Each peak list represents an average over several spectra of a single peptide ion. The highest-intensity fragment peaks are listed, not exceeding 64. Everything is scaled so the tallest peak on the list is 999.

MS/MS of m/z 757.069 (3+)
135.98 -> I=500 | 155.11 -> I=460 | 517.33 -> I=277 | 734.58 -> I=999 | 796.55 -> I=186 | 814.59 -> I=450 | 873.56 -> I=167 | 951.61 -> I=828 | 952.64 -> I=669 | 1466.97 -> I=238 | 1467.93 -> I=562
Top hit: ATSESN[+0.9840]VITTITVHELGTPGLK (0.60)
Fragment ions: b2-H2O at 155.11; y8-H2O at 796.55; y8 at 814.59; y9 at 951.61; y14 at 1466.97

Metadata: In terms of species, the sample is from Zea mays. Fragmentation used: HCD. Fragment masses are of low resolution, good to about 0.5 m/z.